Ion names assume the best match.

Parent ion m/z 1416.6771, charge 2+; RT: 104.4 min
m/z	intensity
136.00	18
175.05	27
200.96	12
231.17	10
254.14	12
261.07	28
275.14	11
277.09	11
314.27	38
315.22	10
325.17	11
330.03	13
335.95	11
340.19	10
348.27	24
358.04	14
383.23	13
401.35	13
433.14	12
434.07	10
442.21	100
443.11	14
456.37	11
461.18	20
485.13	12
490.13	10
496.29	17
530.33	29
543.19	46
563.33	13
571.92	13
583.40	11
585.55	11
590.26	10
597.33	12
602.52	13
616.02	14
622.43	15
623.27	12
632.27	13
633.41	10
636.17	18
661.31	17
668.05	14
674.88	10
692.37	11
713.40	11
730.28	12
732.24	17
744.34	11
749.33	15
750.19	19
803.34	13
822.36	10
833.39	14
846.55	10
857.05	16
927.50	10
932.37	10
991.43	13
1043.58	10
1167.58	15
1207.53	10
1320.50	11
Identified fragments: 175.05 -> y1, 442.21 -> y4, 543.19 -> y5, 803.34 -> y7, 991.43 -> y9, 1207.53 -> y11, 1320.50 -> y12, 200.96 -> b2, 314.27 -> b3, 461.18 -> b4, 661.31 -> b6, 433.14 -> a4
Match: AEIFSLFAENNM[Oxidation]ELTDSTM[Oxidation]LTPGIR
Certainty: low, 45%
Other contenders: AEIFSLFAENNM[Oxidation]ELTDSTM[Oxidation]LTPGLR - low, 45%
Mass alone cannot separate the I and L versions.

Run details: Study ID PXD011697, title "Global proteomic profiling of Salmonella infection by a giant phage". This one is from Salmonella phage SPN3US. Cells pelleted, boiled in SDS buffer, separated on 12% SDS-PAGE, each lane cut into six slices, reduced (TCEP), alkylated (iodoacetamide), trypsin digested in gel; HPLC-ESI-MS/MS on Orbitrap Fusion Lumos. Sample conditions: material: cells; medium: M9CA medium with glucose. The digesting enzyme was trypsin. Measured on Orbitrap Fusion Lumos. Fragment m/z values are accurate only to about 0.5.